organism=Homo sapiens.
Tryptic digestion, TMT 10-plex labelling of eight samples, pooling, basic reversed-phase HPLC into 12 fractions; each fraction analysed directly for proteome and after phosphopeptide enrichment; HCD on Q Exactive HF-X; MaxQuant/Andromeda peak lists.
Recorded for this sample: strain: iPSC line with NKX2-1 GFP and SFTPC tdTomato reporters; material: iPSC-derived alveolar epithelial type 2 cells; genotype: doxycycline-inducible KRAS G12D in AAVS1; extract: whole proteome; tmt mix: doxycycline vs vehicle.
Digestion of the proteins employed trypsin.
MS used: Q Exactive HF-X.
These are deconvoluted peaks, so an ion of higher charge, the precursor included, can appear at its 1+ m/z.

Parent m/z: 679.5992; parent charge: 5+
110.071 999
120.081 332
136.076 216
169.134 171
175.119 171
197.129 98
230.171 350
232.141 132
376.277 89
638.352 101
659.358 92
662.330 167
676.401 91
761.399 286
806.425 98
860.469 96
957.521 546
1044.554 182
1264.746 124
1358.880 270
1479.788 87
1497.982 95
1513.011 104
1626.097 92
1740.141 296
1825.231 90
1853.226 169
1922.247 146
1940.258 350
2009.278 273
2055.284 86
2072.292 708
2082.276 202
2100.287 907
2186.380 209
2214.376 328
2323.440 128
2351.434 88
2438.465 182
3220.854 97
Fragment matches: {"175.12": "y_1", "662.33": "y_5", "761.40": "y_6", "860.47": "y_7", "957.52": "y_8", "1044.55": "y_9", "1513.01": "b_8", "1626.10": "b_9", "1740.14": "b_10", "1853.23": "b_11", "1940.26": "b_12", "2100.29": "b_13", "1922.25": "b_12-H2O", "2082.28": "b_13-H2O", "1825.23": "a_11", "2072.29": "a_13", "169.13": "internal-PV-CO", "197.13": "internal-PV", "110.07": "immonium H", "230.17": "tag ion"}
First choice: [TMT6plex]-LGGVIK[TMT6plex]EK[TMT6plex]LNLSC[Carbamidomethyl]IHSPVVNELMR
Chance of being right: 99%
PTMs: a TMT 6/10/11-plex tag on the N-terminus, a TMT 6/10/11-plex tag on K6, a TMT 6/10/11-plex tag on K8 and carbamidomethylation on C13
Calculated monoisotopic mass: 3392.9609 Da
Share of listed intensity explained: 66%
Bond coverage: 12 of 23
Protein match: Nucleolar protein 58 (NOP58, Q9Y2X3)
Taxon: Homo sapiens
Neutral mass: 3392.960 Da